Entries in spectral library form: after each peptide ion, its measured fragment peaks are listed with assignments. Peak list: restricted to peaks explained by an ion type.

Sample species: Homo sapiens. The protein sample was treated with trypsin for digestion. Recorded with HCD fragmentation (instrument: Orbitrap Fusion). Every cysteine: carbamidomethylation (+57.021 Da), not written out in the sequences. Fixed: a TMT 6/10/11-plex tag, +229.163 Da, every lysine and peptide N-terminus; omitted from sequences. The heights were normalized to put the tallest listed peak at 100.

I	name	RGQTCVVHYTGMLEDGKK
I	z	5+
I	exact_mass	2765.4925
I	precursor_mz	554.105
#m/z,Intensity (%),assignment
136.0753,72.90,imm Y
230.1695,16.64,cleaved tag
376.2741,9.00,y1
389.8785,17.16,b8³⁺
395.7799,43.60,y3²⁺
416.7169,24.33,b5²⁺
453.2961,18.95,y4²⁺
466.2514,51.66,b6²⁺
477.9146,8.58,b10³⁺
496.9225,21.35,b11³⁺
508.8116,6.75,y5-H2O²⁺
515.7853,100.00,b7²⁺
517.8138,33.84,y5²⁺
550.7008,7.95,precursor-NH3⁵⁺
550.9036,6.17,precursor-NH3⁵⁺ 13C
574.3556,30.98,y6²⁺
584.3143,40.36,b8²⁺
639.8781,11.13,y7²⁺
668.3872,38.16,y8²⁺
718.9109,35.99,y9²⁺
800.4393,9.30,y10²⁺
903.5013,6.15,a6
931.4959,10.71,b6
1002.5743,10.17,a7
1030.5626,22.36,b7
Reliability: 0.99

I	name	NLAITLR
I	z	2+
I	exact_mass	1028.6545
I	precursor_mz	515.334
#m/z,Intensity (%),assignment
158.0917,20.75,y1-NH3
175.1183,100.00,y1
230.1693,73.04,cleaved tag
271.1760,12.50,y2-NH3
344.2123,9.44,b1
457.2956,13.92,b2
528.3323,42.75,b3
641.4150,16.64,b4
724.4544,9.21,b5-H2O
742.4667,10.62,b5
Reliability: 0.99

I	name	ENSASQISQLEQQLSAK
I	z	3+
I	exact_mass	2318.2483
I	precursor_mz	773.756
#m/z,Intensity (%),assignment
216.0972,22.84,int SQ
230.1697,35.08,cleaved tag
242.1492,7.20,int QI
243.1323,9.39,int LE
257.1233,9.34,int QQ
311.1695,7.15,int SQI-H2O
329.1812,11.33,int SQI
376.2749,49.49,y1
447.3116,43.92,y2
534.3434,99.71,y3
560.2847,14.37,b3
631.3227,36.38,b4
647.4271,54.88,y4
700.3445,12.10,b5-H2O
718.3548,24.61,b5
758.4633,9.71,y5-NH3
775.4882,20.62,y5
818.4216,13.56,a6
828.4041,13.45,b6-H2O
846.4135,100.00,b6
886.5247,8.04,y6-NH3
903.5438,13.67,y6
959.4971,31.98,b7
1028.5189,12.41,b8-H2O
1032.5829,10.96,y7
1046.5305,17.64,b8
1156.5773,8.38,b9-H2O
1174.5879,19.29,b9
1416.7148,7.40,b11
Reliability: 0.99